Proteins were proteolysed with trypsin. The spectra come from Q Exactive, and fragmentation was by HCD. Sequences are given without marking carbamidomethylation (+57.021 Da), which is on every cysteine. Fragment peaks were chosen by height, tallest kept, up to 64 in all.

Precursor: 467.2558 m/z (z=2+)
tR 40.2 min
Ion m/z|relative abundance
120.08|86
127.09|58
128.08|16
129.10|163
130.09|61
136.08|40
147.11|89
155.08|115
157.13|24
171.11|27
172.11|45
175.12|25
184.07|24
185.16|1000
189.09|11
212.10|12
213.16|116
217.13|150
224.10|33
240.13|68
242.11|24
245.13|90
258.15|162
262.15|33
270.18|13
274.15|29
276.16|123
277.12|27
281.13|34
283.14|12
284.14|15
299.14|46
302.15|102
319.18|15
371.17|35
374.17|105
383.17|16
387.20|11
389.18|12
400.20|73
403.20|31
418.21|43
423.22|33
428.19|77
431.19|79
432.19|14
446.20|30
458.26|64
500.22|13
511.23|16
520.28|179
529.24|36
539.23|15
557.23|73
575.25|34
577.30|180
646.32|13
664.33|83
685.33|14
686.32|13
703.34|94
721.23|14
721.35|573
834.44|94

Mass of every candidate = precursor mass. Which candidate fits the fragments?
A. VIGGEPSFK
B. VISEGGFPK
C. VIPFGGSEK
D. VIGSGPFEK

D. b and y ions matched: 6 for A, 4 for B, 5 for C and 10 for D.

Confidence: 0.99
Peak labels:
- y1 +K, 147.11
- y2 +E, 276.16
- y3 +F, 423.22
- y4 +P, 520.28
- y5 +G, 577.30
- y6 +S, 664.33
- y7 +G, 721.35
- y8 +I, 834.44
- b2 +VI, 213.16
- b3 +G, 270.18
- y1-H2O, 129.10
- y1-NH3, 130.09
- y2-H2O, 258.15
- y6-H2O, 646.32
- y7-H2O, 703.34
- a2, 185.16
- int(GP-CO), 127.09
- int(GP), 155.08
- int(IG), 171.11
- int(PF-CO), 217.13
- int(SGP-H2O), 224.10
- int(SGP), 242.11
- int(PF), 245.13
- int(FE), 277.12
- int(GSGP), 299.14
- int(GPF), 302.15
- int(PFE), 374.17
- int(SGPF), 389.18
- int(GPFE), 431.19
- F immonium, 120.08